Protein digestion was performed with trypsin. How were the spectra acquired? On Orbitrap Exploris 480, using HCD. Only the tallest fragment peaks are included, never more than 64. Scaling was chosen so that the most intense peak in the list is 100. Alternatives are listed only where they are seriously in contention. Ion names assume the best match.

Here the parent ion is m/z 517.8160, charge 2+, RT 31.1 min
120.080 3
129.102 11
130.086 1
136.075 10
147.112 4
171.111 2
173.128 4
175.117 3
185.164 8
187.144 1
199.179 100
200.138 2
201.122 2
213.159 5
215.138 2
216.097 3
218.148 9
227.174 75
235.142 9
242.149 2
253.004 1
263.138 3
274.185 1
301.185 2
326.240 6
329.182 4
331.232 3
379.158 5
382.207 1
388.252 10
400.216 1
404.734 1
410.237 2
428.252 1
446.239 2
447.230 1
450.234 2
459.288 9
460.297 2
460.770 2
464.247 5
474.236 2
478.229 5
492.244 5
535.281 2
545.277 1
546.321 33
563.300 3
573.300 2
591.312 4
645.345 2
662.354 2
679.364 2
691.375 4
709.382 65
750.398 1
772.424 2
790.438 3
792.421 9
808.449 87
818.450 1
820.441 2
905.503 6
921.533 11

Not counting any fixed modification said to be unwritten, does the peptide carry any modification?
The answer is no.

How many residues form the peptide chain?
Number of residues: 10.

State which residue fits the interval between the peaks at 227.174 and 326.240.
The gap equals 99.066 and corresponds to valine (V), which has a residue mass of 99.068.

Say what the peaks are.
147.112  y1 +K
218.148  y2 +A
331.232  y3 +I
388.252  y4 +G
459.288  y5 +A
546.321  y6 +S
709.382  y7 +Y
808.449  y8 +V
921.533  y9 +L
227.174  b2 +LL
326.240  b3 +V
129.102  y1-H2O
130.086  y1-NH3
200.138  y2-H2O
201.122  y2-NH3
691.375  y7-H2O
790.438  y8-H2O
199.179  a2
171.111  internal GI
185.164  internal LV-CO
213.159  internal LV
216.097  internal SAG
235.142  internal VY-CO
242.149  internal AGI
263.138  internal VY
329.182  internal SAGI
379.158  internal YSAG
136.075  Imm-Y

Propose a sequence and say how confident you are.
LLVYSAGIAK
Reliability: 0.99

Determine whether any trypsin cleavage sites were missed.
Count: 0.

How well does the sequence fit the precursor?
From the calculated m/z, 517.8159, an error of +0.3 ppm follows.